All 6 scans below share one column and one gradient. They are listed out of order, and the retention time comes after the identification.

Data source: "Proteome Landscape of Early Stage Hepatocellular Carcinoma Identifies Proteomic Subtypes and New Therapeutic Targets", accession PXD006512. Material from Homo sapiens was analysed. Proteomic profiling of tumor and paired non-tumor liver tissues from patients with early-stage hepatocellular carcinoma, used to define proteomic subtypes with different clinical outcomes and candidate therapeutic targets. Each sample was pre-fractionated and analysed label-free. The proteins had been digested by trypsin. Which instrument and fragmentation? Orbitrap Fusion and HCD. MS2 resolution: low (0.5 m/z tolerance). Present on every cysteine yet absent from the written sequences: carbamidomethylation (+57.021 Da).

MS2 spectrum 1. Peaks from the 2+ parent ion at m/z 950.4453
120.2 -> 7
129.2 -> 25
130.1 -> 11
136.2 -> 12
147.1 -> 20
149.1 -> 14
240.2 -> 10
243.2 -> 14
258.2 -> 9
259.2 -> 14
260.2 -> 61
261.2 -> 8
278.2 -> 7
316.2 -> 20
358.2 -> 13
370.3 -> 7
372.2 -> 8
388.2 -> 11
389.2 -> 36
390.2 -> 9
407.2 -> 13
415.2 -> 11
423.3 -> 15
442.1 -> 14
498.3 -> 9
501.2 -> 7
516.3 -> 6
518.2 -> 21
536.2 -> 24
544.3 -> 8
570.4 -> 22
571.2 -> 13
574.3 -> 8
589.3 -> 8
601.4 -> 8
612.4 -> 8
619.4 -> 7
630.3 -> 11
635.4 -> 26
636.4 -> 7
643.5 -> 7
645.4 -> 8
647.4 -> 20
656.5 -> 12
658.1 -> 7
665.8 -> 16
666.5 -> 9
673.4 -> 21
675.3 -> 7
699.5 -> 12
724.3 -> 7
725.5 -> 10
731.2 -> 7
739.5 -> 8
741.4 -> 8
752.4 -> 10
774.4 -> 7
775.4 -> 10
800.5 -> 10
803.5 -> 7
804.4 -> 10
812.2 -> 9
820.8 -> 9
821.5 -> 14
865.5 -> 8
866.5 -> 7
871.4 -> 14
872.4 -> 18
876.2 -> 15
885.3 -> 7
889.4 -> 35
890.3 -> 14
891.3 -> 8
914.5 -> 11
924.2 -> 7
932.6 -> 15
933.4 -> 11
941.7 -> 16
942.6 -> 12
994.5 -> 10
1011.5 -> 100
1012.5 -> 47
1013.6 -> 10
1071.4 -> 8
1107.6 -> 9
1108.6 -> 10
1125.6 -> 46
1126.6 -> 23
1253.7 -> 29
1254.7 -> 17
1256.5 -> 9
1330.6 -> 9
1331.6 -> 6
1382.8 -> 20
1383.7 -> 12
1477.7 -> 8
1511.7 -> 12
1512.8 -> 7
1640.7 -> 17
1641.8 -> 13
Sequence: MQEEEKNPNTEFYLK
Probability: 99%
Fragment annotation: F immonium 120.2, y1-H2O 129.2, Y immonium 136.2, y1 147.1, y2-NH3 or b2-NH3 243.2, b2 or y2 260.2, b3-NH3 372.2, b3 389.2, b3 M+1 390.2, y3 423.3, b4-NH3 501.2, b4 518.2, y4 570.4, b10(2+) 601.4, a5 619.4, b5-NH3 630.3, b11(2+) 665.8, y5 699.5, b12(2+) 739.5, b6 775.4, y6 800.5, b7-H2O 871.4, b7-NH3 872.4, b7 889.4, b7 M+1 890.3, y7 914.5, parent-H2O(2+) 941.7, y8-NH3 994.5, y8 1011.5, y8 M+1 1012.5, y9-H2O 1107.6, y9 1125.6, y9 M+1 1126.6, y10 1253.7, y10 M+1 1254.7, b11 1330.6, b11 M+1 1331.6, y11 1382.8, y11 M+1 1383.7, b12 1477.7, y12 1511.7, y12 M+1 1512.8, b13 1640.7, b13 M+1 1641.8
RT: 35.1 min

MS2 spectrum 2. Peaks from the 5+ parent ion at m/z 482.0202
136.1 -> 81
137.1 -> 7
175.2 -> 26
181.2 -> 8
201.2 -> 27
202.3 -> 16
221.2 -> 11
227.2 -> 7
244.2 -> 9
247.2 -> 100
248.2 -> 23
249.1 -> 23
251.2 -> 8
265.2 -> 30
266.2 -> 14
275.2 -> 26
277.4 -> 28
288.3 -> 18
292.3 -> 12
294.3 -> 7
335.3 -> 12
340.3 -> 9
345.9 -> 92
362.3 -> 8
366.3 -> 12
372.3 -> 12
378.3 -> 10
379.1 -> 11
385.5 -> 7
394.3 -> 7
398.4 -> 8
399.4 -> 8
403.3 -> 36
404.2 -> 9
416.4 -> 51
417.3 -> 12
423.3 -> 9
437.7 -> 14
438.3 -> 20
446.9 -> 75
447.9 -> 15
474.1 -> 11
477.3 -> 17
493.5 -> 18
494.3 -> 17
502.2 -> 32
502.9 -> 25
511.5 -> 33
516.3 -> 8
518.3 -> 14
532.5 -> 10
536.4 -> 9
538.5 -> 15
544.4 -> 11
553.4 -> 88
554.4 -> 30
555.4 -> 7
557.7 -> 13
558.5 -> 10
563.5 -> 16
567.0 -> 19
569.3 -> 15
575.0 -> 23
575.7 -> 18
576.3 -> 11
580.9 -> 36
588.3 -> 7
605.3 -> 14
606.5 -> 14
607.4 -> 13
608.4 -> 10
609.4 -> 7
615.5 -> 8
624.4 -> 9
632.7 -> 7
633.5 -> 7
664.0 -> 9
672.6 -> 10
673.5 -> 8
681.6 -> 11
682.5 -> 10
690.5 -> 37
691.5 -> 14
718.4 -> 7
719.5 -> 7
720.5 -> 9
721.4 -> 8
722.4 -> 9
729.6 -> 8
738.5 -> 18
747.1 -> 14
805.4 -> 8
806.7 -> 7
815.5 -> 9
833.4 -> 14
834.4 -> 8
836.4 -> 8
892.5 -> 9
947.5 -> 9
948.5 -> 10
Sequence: EYQDLQHLDNEESDHHQLR
Probability: 99%
Fragment annotation: Y immonium 136.1, y1 175.2, a2 265.2, b2-H2O 275.2, y2 288.3, y5(2+) 345.9, y6(2+) or b3-H2O 403.3, y3 416.4, y3 M+1 417.3, y7(2+) 446.9, y8(2+) 511.5, b4 or y4-NH3 536.4, y4 553.4, y4 M+1 554.4, y5 690.5, y5 M+1 691.5, y12(2+) 747.1, y6 805.4, y13(2+) 815.5, y7 892.5
RT: 29.4 min

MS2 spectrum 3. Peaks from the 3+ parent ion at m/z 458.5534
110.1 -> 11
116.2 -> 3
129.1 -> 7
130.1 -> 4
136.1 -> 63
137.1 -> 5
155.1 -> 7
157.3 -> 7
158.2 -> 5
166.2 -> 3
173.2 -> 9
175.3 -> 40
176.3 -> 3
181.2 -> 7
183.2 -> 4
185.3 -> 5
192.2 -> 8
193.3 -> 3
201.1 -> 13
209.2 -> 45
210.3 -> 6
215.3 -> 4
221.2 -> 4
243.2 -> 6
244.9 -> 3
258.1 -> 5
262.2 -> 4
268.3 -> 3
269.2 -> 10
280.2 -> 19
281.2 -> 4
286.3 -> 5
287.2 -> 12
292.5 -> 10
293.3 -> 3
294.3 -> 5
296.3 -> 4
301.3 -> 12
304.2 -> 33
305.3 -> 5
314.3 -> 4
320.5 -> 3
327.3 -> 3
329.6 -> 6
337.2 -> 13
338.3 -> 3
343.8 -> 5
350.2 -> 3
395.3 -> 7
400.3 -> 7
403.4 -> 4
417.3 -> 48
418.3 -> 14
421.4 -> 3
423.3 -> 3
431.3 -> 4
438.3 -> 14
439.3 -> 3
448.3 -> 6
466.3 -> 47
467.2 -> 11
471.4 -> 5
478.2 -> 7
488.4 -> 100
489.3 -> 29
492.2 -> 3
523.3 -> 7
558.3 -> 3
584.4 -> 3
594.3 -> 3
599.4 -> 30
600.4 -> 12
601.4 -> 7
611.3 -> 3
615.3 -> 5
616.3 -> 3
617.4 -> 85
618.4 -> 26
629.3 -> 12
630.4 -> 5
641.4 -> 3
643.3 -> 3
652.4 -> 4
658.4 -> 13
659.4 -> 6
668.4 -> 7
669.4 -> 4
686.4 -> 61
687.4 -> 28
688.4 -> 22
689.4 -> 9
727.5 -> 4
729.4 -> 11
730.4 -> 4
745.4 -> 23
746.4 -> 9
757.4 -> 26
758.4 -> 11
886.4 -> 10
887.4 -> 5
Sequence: AEAEVWAQANER
Probability: 99%
Fragment annotation: a2 173.2, y1 175.3, b2 201.1, y2-NH3 287.2, y2 304.2, y3 418.3, y4 489.3, y5-H2O 599.4, y5 617.4, y5 M+1 618.4, b6 686.4, b6 M+1 687.4, b7 757.4, b7 M+1 758.4
RT: 21.6 min

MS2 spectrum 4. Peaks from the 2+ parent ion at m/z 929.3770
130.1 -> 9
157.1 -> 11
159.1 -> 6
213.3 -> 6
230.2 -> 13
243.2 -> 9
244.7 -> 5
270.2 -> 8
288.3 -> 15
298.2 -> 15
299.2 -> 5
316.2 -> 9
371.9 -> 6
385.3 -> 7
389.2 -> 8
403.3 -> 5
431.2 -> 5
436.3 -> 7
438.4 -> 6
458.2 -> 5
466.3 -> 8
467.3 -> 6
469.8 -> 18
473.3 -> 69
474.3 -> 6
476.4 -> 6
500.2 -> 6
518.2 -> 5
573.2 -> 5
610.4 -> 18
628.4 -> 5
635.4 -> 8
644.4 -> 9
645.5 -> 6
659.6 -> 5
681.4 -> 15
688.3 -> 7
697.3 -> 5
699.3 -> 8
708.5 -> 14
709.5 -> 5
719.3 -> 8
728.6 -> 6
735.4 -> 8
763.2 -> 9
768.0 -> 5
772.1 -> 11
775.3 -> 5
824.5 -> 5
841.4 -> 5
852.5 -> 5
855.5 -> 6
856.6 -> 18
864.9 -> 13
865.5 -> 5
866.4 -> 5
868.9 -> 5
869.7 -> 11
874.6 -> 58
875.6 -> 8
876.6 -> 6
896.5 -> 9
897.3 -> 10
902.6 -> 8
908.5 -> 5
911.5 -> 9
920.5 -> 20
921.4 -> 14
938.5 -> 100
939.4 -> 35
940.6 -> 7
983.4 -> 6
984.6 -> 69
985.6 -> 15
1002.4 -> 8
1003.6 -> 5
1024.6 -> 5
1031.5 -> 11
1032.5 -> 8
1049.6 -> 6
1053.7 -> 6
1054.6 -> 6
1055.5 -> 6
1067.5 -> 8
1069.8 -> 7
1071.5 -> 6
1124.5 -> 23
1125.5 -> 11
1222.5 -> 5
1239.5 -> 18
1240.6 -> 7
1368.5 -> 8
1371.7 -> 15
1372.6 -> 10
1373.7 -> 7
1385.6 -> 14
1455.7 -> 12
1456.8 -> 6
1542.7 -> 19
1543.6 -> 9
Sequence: EWSSEDGEPCAHPNSR
Probability: 99%
Fragment annotation: y1-H2O 157.1, W immonium 159.1, a2 288.3, b2-H2O 298.2, b2 316.2, b3-H2O 385.3, b3 403.3, y8(2+) 469.8, y4 473.3, y4 M+1 474.3, y5 610.4, y6 681.4, y14(2+) 772.1, y7 841.4, y15(2+) 864.9, y8 938.5, y8 M+1 939.4, y9 1067.5, y10 1124.5, y10 M+1 1125.5, y11-NH3 1222.5, y11 1239.5, y11 M+1 1240.6, y12 1368.5, b12 1385.6, y13 1455.7, y13 M+1 1456.8, y14 1542.7, y14 M+1 1543.6
RT: 17.3 min

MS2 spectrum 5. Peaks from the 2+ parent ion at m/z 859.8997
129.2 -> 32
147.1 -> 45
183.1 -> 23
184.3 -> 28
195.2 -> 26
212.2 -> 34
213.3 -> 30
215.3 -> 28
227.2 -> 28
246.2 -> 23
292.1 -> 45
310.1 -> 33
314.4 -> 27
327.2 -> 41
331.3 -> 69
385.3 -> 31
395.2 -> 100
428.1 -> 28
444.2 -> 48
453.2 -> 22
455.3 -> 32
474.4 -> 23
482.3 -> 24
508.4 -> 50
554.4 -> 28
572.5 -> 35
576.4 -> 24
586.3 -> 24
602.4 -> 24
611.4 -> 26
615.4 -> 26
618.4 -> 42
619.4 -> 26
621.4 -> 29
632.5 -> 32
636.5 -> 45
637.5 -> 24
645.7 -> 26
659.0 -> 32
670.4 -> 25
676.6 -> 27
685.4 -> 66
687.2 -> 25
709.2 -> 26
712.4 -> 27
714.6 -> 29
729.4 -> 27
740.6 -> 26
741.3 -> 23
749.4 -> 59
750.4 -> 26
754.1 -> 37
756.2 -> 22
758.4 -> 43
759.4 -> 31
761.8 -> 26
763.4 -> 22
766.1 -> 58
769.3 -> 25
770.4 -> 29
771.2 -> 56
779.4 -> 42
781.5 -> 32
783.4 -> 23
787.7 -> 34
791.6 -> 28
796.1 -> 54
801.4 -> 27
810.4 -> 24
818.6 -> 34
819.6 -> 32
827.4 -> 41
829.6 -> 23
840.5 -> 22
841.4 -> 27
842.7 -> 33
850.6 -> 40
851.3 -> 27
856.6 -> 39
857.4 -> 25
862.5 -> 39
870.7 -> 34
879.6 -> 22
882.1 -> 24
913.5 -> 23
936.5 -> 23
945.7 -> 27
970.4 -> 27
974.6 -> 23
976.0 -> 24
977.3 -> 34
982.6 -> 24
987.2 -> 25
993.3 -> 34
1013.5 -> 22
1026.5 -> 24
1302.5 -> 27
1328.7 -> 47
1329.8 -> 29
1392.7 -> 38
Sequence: NPDGDDDQLIQITM(ox)K
Probability: 99%
Fragment annotation: y1-H2O 129.2, y1 147.1, b2 212.2, b3-NH3 310.1, b3 327.2, y3 395.2, y4 508.4, a6 586.3, y5 636.5, y5 M+1 637.5, b7 729.4, y6 749.4, y6 M+1 750.4, parent-H2O(2+) 850.6, y7 862.5, b9 970.4, y12 1392.7
RT: 42.8 min

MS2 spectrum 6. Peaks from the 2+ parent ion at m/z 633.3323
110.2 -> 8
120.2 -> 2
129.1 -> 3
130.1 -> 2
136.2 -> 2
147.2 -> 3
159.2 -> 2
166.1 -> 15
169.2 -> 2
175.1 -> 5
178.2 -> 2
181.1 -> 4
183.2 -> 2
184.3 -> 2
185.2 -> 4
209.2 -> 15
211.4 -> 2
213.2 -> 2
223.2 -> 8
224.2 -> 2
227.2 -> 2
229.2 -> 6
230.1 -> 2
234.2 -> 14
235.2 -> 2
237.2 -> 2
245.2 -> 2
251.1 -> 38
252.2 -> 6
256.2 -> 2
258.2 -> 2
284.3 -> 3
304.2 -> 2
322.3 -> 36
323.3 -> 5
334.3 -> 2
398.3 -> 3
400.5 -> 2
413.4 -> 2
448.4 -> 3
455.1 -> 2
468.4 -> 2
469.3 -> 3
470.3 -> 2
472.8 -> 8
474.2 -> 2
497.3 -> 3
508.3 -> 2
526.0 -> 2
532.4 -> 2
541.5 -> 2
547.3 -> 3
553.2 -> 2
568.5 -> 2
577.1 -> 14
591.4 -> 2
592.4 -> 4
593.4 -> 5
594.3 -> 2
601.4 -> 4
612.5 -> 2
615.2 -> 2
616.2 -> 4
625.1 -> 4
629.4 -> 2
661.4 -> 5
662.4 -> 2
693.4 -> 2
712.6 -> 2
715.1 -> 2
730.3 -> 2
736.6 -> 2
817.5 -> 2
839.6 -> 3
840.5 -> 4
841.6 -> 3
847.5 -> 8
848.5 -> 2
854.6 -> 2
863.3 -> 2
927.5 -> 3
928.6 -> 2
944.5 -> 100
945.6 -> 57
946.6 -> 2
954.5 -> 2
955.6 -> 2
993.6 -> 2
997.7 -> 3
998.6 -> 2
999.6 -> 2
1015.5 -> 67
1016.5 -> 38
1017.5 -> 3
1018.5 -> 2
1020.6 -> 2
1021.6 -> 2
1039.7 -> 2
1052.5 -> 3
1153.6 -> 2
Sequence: IHAPWNVLCR
Probability: 99%
Fragment annotation: H immonium 110.2, y1 175.1, a2 223.2, b2-NH3 234.2, b2 251.1, b3-H2O 304.2, b3 322.3, y3 448.4, y7(2+) 472.8, y4 547.3, y9(2+) 577.1, y5 661.4, y5 M+1 662.4, y6 847.5, y6 M+1 848.5, y7-NH3 927.5, y7-NH3 M+1 928.6, y7 944.5, y7 M+1 945.6, y8 1015.5, y8 M+1 1016.5
RT: 49.5 min